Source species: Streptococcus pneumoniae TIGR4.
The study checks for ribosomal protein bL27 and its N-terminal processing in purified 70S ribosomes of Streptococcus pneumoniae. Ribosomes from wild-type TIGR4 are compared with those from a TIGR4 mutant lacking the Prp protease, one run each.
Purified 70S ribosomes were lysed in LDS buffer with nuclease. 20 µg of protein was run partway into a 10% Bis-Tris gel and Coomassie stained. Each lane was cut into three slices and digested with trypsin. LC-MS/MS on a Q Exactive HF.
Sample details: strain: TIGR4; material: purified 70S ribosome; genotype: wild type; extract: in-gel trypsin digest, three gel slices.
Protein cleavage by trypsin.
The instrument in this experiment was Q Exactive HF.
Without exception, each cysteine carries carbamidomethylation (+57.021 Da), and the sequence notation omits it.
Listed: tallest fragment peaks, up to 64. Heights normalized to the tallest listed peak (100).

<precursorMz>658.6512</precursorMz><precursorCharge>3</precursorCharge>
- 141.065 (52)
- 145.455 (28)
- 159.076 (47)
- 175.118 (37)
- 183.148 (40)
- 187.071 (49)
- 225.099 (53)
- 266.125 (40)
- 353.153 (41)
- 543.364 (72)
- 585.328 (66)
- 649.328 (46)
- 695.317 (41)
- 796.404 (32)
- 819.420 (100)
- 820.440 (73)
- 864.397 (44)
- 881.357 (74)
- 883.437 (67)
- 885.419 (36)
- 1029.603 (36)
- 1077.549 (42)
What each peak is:
649.328  y6
796.404  y7
883.437  y8
187.071  b2
885.419  y16-H2O^2
159.076  a2
ID: GENDLSHQPISFGGM[Oxidation]LQK
Estimated confidence: possible, 60%
Measured neutral mass: 1972.932 Da